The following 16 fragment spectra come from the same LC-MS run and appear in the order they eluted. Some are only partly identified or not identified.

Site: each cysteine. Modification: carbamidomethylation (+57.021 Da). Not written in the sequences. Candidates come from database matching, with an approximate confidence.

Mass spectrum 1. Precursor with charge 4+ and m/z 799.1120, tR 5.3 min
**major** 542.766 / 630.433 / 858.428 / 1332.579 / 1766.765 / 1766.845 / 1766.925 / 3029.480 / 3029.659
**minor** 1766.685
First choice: unassigned

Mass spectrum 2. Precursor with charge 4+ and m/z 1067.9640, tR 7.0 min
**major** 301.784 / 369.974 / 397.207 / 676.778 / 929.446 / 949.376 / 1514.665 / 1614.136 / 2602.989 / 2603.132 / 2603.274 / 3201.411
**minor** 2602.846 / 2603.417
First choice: none found

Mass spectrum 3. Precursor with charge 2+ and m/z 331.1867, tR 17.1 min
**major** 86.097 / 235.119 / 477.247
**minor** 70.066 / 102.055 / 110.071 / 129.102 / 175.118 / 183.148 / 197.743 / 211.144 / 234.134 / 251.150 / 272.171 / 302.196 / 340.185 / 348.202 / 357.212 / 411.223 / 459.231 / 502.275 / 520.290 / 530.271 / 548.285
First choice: none found

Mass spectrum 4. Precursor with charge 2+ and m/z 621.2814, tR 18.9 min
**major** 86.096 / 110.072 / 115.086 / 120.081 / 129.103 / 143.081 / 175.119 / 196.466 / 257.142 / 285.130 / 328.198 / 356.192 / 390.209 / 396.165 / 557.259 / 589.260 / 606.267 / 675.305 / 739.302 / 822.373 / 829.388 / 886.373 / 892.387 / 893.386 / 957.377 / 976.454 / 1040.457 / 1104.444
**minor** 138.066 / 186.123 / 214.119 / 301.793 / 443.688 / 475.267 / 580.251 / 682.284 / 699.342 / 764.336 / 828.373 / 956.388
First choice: none found

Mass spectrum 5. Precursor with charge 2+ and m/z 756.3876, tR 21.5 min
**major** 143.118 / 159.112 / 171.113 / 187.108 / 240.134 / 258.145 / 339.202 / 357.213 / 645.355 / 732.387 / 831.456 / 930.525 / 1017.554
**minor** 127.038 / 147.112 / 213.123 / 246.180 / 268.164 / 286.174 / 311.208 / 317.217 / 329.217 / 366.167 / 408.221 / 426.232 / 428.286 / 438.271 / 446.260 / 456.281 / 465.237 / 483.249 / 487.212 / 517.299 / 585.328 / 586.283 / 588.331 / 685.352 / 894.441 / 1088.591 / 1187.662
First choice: no reliable match

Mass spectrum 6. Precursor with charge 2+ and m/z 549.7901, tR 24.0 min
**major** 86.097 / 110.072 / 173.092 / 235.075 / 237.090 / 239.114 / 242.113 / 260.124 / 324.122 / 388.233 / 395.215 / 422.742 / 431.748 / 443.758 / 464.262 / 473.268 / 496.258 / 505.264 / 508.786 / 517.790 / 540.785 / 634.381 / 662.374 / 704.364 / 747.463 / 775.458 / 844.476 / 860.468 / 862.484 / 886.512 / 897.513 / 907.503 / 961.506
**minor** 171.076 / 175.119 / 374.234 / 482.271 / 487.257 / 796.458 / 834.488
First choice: no confident match

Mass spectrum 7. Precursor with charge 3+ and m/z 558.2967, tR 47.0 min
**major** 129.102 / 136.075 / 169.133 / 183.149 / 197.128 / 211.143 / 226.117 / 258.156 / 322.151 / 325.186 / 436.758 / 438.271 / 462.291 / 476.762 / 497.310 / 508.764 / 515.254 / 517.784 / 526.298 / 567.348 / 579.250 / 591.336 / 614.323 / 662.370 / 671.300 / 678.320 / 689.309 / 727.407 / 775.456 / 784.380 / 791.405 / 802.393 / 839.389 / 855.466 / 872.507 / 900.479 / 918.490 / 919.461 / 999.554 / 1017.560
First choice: not identified
Several fragments fit a peptide of similar m/z: DTGEKGTIPIAELTTK, 3+, precursor 558.64. Ions: y4+ 462.291, y5+ 591.336, y6+ 662.370, b7+ 689.309, y7+ 775.456, b8+ 802.393, y8+ 872.507

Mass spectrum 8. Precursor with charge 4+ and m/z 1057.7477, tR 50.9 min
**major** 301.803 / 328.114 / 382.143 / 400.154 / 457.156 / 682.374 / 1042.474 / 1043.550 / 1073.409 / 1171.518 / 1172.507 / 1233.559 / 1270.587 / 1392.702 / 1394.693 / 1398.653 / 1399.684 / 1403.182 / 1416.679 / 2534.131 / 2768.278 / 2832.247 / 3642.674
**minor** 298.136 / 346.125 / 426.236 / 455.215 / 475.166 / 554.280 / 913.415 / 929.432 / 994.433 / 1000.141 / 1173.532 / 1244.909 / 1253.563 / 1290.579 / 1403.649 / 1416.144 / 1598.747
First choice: no confident match

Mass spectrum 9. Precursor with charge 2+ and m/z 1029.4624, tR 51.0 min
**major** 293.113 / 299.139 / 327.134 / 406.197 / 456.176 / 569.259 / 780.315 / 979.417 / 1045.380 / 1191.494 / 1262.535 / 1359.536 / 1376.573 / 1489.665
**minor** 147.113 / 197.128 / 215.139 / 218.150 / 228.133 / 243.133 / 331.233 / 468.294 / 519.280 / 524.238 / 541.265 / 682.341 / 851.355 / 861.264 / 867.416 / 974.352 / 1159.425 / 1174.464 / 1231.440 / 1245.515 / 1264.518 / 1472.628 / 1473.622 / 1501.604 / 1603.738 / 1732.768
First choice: unassigned

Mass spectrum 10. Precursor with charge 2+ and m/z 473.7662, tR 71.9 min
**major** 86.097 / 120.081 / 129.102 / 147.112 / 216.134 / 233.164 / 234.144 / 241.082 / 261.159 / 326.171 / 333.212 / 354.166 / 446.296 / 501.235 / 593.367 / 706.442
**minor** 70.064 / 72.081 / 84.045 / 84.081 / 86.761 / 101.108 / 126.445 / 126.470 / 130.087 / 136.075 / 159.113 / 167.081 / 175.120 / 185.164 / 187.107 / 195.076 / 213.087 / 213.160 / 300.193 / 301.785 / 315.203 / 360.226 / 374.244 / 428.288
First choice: no peptide assigned

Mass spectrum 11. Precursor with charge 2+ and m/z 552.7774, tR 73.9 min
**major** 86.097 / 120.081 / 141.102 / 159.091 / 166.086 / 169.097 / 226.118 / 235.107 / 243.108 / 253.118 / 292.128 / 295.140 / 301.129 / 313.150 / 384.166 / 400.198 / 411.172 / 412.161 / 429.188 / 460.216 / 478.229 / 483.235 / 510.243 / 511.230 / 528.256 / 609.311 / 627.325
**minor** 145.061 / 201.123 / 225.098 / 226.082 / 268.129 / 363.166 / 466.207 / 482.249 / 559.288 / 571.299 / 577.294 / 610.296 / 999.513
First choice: unidentified

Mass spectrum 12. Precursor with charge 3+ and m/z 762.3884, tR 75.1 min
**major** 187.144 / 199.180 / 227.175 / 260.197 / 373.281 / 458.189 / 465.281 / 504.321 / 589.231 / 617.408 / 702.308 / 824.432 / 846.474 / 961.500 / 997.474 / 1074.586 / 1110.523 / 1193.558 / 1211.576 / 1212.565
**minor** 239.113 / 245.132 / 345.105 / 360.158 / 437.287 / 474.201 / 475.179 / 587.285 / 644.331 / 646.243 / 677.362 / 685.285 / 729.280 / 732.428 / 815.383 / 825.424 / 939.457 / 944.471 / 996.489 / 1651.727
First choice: no confident match
Several fragments fit a peptide of similar m/z: IITHPNFNGNTLDNDIMLIK, 3+, precursor 761.73. Ions: b2+ 227.175, y2+ 260.197, y3+ 373.281, b4+ 465.281, y4+ 504.321, y5+ 617.408, y6+ 732.428, y7+ 846.474, y8+ 961.500, y9+ 1074.586

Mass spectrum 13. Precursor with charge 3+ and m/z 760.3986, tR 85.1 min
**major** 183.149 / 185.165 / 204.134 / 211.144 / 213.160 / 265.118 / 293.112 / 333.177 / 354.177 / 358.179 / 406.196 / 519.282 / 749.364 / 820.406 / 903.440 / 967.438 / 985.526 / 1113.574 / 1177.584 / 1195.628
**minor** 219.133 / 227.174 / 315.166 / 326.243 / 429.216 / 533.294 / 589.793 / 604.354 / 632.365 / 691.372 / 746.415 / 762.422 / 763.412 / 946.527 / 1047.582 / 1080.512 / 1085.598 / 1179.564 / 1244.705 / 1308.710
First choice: not identified

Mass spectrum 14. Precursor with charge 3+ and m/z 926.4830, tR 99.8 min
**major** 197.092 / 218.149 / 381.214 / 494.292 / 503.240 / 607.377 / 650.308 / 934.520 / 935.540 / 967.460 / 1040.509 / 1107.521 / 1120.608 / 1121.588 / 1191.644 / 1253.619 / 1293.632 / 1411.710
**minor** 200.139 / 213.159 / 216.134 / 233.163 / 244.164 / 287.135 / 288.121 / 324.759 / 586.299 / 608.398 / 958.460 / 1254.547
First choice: none found

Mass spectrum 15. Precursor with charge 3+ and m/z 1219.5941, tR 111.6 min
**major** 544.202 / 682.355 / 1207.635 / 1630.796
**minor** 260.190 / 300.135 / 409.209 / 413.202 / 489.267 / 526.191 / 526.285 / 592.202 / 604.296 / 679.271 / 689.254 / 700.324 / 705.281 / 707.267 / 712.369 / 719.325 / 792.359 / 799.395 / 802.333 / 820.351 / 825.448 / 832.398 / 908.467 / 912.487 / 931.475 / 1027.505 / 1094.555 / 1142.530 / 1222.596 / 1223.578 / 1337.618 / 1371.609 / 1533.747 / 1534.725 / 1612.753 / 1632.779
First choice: no peptide assigned

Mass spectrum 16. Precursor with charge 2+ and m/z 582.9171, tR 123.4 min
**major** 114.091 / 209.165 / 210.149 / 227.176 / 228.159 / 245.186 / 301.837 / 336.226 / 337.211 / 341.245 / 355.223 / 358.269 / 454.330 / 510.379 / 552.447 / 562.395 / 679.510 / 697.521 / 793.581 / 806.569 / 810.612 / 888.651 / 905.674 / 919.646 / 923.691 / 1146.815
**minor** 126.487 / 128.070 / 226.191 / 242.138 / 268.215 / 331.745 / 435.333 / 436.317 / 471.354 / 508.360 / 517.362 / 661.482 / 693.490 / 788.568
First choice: none found

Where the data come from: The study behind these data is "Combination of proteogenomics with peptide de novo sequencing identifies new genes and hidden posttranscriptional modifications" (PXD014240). Sample species: Sordaria macrospora. Experimental condition: strain: R19027 (wild type); genotype: wild type; genome: PRJNA391581; material: mycelium; time: 7 days; medium: BMM liquid medium; method: trypsin digestion, pH 8. The peptides come from proteins digested with trypsin.